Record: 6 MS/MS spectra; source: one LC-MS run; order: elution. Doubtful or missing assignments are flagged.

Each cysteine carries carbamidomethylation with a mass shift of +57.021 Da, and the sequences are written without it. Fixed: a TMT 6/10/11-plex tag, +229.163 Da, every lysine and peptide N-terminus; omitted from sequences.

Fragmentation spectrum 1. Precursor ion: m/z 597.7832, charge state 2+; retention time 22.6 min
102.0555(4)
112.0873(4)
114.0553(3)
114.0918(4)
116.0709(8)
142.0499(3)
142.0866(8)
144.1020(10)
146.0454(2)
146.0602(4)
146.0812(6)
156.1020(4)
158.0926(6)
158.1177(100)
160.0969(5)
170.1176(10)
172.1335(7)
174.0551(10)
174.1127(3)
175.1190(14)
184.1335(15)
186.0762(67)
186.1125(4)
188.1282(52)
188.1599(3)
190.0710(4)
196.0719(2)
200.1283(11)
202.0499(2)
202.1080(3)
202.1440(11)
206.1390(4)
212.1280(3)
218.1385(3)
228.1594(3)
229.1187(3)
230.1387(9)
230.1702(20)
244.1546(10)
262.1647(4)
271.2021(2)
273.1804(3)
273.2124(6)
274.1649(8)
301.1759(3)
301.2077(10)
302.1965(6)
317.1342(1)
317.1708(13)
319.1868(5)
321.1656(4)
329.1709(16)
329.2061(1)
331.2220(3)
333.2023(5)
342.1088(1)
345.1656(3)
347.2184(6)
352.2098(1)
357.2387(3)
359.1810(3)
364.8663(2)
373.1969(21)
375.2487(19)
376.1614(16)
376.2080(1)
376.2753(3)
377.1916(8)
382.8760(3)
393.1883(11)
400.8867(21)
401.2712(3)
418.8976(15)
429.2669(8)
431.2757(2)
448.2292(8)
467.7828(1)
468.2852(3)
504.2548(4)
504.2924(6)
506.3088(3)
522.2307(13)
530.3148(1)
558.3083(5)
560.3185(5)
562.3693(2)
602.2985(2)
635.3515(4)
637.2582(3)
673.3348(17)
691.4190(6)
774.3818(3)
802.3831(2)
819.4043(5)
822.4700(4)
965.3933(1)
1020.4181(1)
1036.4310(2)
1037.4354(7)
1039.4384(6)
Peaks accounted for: 175.12 -> y1+ +R, 393.19 -> y2+ +W[Dioxidation], 522.23 -> y3+ +E, 637.26 -> y4+ +D, 301.21 -> b1+ +A, 429.27 -> b2+ +Q, 558.31 -> b3+ +E, 673.33 -> b4+ +D, 802.38 -> b5+ +E, 158.09 -> y1-NH3+, 376.16 -> y2-NH3+, 273.21 -> a1+, 401.27 -> a2+, 530.31 -> a3+, 774.38 -> a5+, 102.06 -> immonium E, 112.09 -> immonium R-NH3, 230.17 -> intact tag
Peptide call: AQEDEW[Dioxidation]R
How sure: 40%
Other candidates: something else, probability 60%

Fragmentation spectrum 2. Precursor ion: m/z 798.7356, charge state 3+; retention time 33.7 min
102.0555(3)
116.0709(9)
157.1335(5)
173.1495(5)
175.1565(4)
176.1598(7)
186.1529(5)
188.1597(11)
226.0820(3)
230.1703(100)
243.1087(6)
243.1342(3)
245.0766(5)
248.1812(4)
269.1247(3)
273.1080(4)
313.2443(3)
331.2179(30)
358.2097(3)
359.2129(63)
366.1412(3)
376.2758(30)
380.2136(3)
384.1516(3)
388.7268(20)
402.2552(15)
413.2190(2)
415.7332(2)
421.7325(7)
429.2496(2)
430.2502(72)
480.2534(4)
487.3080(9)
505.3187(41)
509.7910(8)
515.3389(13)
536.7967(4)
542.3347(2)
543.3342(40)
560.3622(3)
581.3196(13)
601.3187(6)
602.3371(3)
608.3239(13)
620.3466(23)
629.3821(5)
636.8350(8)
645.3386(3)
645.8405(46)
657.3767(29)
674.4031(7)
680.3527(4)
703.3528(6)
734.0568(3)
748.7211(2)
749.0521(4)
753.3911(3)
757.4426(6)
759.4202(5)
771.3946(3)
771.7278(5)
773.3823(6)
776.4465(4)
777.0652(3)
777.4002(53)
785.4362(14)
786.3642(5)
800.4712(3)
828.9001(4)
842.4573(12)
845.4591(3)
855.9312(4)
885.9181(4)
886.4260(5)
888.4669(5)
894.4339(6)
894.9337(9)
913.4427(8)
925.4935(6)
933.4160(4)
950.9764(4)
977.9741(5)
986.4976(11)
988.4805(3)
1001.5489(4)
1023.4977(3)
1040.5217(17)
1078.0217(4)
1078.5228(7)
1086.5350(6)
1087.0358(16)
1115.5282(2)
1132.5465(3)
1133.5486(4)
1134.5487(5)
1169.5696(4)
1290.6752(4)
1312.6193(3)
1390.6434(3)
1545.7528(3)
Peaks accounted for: 376.28 -> y1+ +K, 505.32 -> y2+ +E, 620.35 -> y3+ +D, 776.45 -> y4+ +R, 388.73 -> y4++, 509.79 -> y6++ +LE, 581.32 -> y7++ +E[Methyl], 1290.68 -> y8+ +E, 645.84 -> y8++, 703.35 -> y9++ +D, 359.21 -> b1+ +E, 430.25 -> b2+ +A, 543.33 -> b3+ +I, 657.38 -> b4+ +N, 785.44 -> b5+ +Q, 842.46 -> b6+ +G, 487.31 -> y2-H2O+, 602.34 -> y3-H2O+, 759.42 -> y4-NH3+, 380.21 -> y4-NH3++, 888.47 -> y5-NH3+, 1001.55 -> y6-NH3+, 636.84 -> y8-H2O++, 1545.75 -> y11-CH4SO+, 925.49 -> b7-CH4SO+, 1040.52 -> b8-CH4SO+, 1169.57 -> b9-CH4SO+, 1312.62 -> b10-CH4SO+, 331.22 -> a1+, 402.26 -> a2+, 515.34 -> a3+, 629.38 -> a4+, 757.44 -> a5+, 777.40 -> p-CH4SO+++, 243.11 -> int. NQ, 243.13 -> int. LE, 245.08 -> int. DE, 273.11 -> int. EE[Methyl], 102.06 -> immonium E, 230.17 -> intact tag
Peptide call: EAINQGM[Oxidation]DEE[Methyl]LERDEK
How sure: 75%
Other candidates: EAINQGM[Oxidation]DE[Methyl]ELERDEK, probability 10%
The site of the modification is ambiguous.

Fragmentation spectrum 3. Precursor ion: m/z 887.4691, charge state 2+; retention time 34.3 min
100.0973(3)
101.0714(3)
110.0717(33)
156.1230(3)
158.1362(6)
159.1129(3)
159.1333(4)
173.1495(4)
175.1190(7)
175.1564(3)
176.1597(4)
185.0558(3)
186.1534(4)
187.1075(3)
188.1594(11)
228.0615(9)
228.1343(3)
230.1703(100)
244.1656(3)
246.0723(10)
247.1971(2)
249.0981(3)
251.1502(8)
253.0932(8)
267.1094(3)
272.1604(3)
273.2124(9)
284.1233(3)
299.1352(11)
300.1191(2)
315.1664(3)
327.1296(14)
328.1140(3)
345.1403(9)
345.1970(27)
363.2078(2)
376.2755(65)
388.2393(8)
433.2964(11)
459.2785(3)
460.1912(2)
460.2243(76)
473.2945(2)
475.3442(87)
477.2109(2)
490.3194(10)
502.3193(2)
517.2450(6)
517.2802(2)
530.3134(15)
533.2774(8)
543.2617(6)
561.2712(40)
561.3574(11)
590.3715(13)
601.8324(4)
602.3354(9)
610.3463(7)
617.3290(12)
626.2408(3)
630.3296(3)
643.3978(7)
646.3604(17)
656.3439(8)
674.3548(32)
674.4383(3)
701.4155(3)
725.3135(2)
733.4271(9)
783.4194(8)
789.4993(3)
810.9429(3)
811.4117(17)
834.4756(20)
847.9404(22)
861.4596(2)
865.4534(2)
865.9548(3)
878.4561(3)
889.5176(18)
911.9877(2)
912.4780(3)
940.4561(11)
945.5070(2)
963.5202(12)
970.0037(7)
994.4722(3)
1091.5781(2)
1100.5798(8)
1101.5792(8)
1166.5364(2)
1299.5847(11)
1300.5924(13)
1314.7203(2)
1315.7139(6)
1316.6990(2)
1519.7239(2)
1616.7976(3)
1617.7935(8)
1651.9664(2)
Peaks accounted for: 376.28 -> y1+ +K, 475.34 -> y2+ +V, 590.37 -> y3+ +D, 733.43 -> y4+ +E[Methyl], 834.48 -> y5+ +T, 963.52 -> y6+ +E, 1100.58 -> y7+ +H, 1314.72 -> y9+ +TL, 345.20 -> b1+ +D, 460.22 -> b2+ +D, 561.27 -> b3+ +T, 674.35 -> b4+ +L, 811.41 -> b5+ +H, 940.46 -> b6+ +E, 1299.58 -> b9+ +TE[Methyl]D, 945.51 -> y6-H2O+, 543.26 -> b3-H2O+, 656.34 -> b4-H2O+, 533.28 -> a3+, 646.36 -> a4+, 783.42 -> a5+, 878.46 -> p-H2O++, 249.10 -> int. HE-H2O, 251.15 -> int. LH, 267.11 -> int. HE, 110.07 -> immonium H, 230.17 -> intact tag, 1101.58 -> y7+ 13C, 1300.59 -> b9+ 13C
Peptide call: DDTLHETE[Methyl]DVK
How sure: 90%

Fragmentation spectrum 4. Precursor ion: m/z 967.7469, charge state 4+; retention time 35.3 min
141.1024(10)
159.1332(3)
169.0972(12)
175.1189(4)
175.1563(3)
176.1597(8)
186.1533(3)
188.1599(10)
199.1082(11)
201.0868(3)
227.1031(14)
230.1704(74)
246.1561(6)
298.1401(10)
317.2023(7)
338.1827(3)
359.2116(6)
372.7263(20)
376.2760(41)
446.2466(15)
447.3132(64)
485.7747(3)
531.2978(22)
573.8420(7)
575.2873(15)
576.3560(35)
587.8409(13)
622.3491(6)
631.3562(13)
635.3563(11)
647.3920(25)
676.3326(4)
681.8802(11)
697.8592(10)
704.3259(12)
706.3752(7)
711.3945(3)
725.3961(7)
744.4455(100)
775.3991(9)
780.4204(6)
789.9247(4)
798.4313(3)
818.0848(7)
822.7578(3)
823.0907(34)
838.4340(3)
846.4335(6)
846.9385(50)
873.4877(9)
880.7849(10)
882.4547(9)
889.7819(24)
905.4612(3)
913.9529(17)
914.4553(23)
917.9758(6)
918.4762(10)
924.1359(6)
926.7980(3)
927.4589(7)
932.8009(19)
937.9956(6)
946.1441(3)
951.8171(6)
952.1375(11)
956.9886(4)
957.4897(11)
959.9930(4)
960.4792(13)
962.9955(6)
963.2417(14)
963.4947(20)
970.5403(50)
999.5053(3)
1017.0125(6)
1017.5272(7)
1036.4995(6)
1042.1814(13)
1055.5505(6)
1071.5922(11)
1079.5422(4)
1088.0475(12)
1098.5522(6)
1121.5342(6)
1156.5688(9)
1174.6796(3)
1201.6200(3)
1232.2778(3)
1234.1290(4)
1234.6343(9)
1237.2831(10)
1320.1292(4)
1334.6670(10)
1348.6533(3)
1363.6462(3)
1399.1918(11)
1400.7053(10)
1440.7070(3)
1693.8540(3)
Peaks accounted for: 376.28 -> y1+ +K, 447.31 -> y2+ +A, 576.36 -> y3+ +E, 647.39 -> y4+ +A, 744.45 -> y5+ +P, 372.73 -> y5++, 873.49 -> y6+ +E, 970.54 -> y7+ +P, 485.77 -> y7++, 1071.59 -> y8+ +T, 1400.71 -> y11+ +AEE, 1017.01 -> y14++ +CKD, 1088.05 -> y16++ +AA, 317.20 -> b1+ +S, 446.25 -> b2+ +E, 575.29 -> b3+ +E, 704.33 -> b4+ +E, 531.30 -> b5++ +K, 1174.68 -> b6+ +L, 587.84 -> b6++, 631.36 -> b7++ +S, 681.88 -> b8++ +T, 725.40 -> b9++ +S, 846.94 -> b11++ +QD, 882.45 -> b12++ +A, 917.98 -> b13++ +A, 1234.13 -> b16++ +CKD, 823.09 -> b16+++, 889.78 -> b18+++ +AE, 932.80 -> b19+++ +E, 1079.54 -> y16-NH3++, 622.35 -> b7-H2O++, 780.42 -> b10-H2O++, 1440.71 -> b20-NH3++, 676.33 -> a4+, 963.00 -> p-H2O++++, 963.24 -> p-NH3++++, 141.10 -> int. PA-CO, 169.10 -> int. PA, 199.11 -> int. TP, 201.09 -> int. AE, 227.10 -> int. PE, 298.14 -> int. EPA, 230.17 -> intact tag, 918.48 -> b13++ 13C, 963.49 -> p-NH3++++ 13C, 1234.63 -> b16++ 13C
Peptide call: SEEEKLSTSQDAACKDAEETPEPAEAK with an M+1 precursor
How sure: 99%

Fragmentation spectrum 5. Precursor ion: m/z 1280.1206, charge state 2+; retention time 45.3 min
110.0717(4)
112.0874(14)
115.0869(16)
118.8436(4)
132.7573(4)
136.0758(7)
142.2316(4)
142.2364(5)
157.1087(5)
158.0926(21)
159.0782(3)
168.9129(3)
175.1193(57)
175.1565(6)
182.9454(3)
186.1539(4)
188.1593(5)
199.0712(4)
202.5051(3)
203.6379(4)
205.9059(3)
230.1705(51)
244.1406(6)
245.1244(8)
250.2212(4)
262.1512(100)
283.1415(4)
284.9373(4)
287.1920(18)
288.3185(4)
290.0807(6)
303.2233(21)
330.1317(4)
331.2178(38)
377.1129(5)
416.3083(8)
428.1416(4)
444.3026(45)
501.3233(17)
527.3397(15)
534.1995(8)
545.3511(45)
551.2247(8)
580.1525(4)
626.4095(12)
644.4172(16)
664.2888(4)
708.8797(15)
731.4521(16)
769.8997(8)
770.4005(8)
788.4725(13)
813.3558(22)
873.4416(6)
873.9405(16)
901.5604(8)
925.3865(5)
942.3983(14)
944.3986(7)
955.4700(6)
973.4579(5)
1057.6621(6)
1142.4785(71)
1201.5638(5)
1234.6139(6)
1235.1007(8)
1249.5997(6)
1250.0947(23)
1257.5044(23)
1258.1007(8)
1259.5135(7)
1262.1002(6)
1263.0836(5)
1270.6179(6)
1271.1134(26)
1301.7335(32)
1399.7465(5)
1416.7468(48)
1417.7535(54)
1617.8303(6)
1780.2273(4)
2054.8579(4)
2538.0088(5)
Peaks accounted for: 175.12 -> y1+ +R, 262.15 -> y2+ +S, 551.22 -> y4+ +CE, 813.36 -> y6+ +YV, 942.40 -> y7+ +E, 1142.48 -> y9+ +AE, 1257.50 -> y10+ +D, 331.22 -> b1+ +T, 444.30 -> b2+ +L, 545.35 -> b3+ +T, 644.42 -> b4+ +V, 731.45 -> b5+ +S, 788.47 -> b6+ +G, 901.56 -> b7+ +L, 1057.66 -> b8+ +R, 1301.73 -> b10+ +ED, 1416.75 -> b11+ +D, 708.88 -> b11++, 873.44 -> b14++ +AEE, 157.11 -> y1-H2O+, 158.09 -> y1-NH3+, 244.14 -> y2-H2O+, 245.12 -> y2-NH3+, 534.20 -> y4-NH3+, 527.34 -> b3-H2O+, 626.41 -> b4-H2O+, 303.22 -> a1+, 416.31 -> a2+, 1270.62 -> p-H2O++, 1271.11 -> p-NH3++, 290.08 -> int. CE, 330.13 -> int. AEE, 377.11 -> int. CES, 112.09 -> immonium R-NH3, 136.08 -> immonium Y, 230.17 -> intact tag, 873.94 -> b14++ 13C, 1417.75 -> b11+ 13C
Peptide call: TLTVSGLREDDAEEYVCESR with an M+1 precursor
How sure: 99%

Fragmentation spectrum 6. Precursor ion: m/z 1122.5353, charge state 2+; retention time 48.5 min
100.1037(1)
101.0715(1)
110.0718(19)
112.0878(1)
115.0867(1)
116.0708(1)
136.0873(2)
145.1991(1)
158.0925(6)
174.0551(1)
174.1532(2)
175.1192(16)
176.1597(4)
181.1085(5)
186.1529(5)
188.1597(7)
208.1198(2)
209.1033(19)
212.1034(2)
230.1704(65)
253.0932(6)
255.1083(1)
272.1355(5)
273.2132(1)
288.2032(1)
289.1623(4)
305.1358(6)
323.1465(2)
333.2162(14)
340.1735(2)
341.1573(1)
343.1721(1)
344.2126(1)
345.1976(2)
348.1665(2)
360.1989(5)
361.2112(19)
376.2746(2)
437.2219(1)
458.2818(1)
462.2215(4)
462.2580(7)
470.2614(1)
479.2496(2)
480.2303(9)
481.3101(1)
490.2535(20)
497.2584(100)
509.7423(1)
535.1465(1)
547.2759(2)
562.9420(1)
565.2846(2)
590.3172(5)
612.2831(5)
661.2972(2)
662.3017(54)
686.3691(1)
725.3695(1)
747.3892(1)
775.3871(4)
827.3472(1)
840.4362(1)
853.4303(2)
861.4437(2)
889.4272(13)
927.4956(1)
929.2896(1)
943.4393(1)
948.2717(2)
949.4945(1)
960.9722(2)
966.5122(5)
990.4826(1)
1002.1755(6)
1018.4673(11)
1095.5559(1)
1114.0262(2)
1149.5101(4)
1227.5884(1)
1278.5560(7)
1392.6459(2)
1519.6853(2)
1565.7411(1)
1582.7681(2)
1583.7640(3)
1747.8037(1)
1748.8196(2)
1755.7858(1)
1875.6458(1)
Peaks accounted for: 175.12 -> y1+ +R, 289.16 -> y2+ +N, 360.20 -> y3+ +A, 497.26 -> y4+ +H, 612.28 -> y5+ +N[Deamidated], 725.37 -> y6+ +L, 853.43 -> y7+ +Q, 966.51 -> y8+ +I, 1095.56 -> y9+ +E, 1582.77 -> y13+, 361.21 -> b1+ +M, 490.25 -> b2+ +E, 547.28 -> b3+ +G, 662.30 -> b4+ +D, 775.39 -> b5+ +L, 889.43 -> b6+ +N, 1018.47 -> b7+ +E, 1149.51 -> b8+ +M, 1278.56 -> b9+ +E, 1519.69 -> b11+ +IQ, 1747.80 -> b13+ +LN[Deamidated], 158.09 -> y1-NH3+, 272.14 -> y2-NH3+, 343.17 -> y3-NH3+, 479.25 -> y4-H2O+, 480.23 -> y4-NH3+, 949.49 -> y8-NH3+, 1565.74 -> y13-NH3+, 333.22 -> a1+, 462.26 -> a2+, 747.39 -> a5+, 990.48 -> a7+, 1114.03 -> p-NH3++, 181.11 -> int. HA-CO, 209.10 -> int. HA, 253.09 -> int. N[Deamidated]H, 323.15 -> int. HAN, 470.26 -> int. IQLN[Deamidated], 101.07 -> immonium Q, 110.07 -> immonium H, 112.09 -> immonium R-NH3, 230.17 -> intact tag, 1583.76 -> y13+ 13C, 1748.82 -> b13+ 13C
Peptide call: MEGDLNEMEIQLN[Deamidated]HANR
How sure: 99%

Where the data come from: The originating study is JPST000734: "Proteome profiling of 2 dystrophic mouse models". The sample material stems from Mus musculus. Recorded for this sample: strain: C57BL/6 background; material: tibialis anterior muscle; health: mixed: healthy and Duchenne muscular dystrophy models; time: 16 weeks of age; multiplexed genotypes: wild type, mdx, mdx52 (3 mice each); fraction: IEF fraction 24. The digesting enzyme was trypsin. Measured on Q Exactive (HCD).